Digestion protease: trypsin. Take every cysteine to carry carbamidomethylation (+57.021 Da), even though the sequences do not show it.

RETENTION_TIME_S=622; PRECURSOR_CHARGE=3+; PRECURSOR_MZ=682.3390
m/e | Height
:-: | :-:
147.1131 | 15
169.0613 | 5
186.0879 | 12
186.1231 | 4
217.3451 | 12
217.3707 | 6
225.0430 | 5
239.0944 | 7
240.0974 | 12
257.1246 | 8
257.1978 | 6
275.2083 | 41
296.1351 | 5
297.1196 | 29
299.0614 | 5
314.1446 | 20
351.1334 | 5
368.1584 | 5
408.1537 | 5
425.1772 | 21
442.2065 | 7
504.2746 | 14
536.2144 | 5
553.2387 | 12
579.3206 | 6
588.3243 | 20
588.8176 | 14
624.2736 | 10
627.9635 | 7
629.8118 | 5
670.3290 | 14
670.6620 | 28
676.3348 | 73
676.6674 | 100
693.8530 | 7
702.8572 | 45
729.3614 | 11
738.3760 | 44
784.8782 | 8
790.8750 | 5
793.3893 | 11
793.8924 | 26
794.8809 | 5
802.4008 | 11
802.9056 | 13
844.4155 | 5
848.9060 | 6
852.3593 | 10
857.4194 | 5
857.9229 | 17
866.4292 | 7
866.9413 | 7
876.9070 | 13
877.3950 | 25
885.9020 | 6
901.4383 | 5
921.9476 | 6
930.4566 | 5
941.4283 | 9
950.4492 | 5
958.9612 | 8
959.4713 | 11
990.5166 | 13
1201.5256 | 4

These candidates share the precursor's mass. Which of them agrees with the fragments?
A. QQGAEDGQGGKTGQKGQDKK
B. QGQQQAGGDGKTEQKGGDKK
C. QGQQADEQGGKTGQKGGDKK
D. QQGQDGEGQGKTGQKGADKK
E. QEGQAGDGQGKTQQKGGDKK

B, peptide QGQQQAGGDGKTEQKGGDKK.

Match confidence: confident, 99%
Assigned peaks:
147.1131 → y1
169.0613 → b2-NH3
186.0879 → b2
186.1231 → int. GK
257.1246 → int. QQ
257.1978 → y2-H2O
275.2083 → y2
296.1351 → b3-H2O
297.1196 → b3-NH3
314.1446 → b3
425.1772 → b4-NH3
442.2065 → b4
504.2746 → y5
553.2387 → b5-NH3
579.3206 → y11-H2O 2+
588.3243 → y11 2+
624.2736 → b6-NH3
676.3348 → prec-H2O 3+
676.6674 → prec-NH3 3+
693.8530 → y14-H2O 2+
702.8572 → y14 2+
729.3614 → y15-H2O 2+
738.3760 → y15 2+
790.8750 → b16-H2O 2+
793.3893 → y16-H2O 2+
793.8924 → y16-NH3 2+
802.4008 → y16 2+
802.9056 → y16 2+ M+1
852.3593 → b9-H2O
857.4194 → y17-H2O 2+
857.9229 → y17-NH3 2+
866.4292 → y17 2+
876.9070 → b18-H2O 2+
877.3950 → b18-NH3 2+
885.9020 → b18 2+
921.9476 → y18-NH3 2+
930.4566 → y18 2+
941.4283 → b19-NH3 2+
950.4492 → y19-NH3 2+
958.9612 → y19 2+
959.4713 → y19 2+ M+1
990.5166 → y9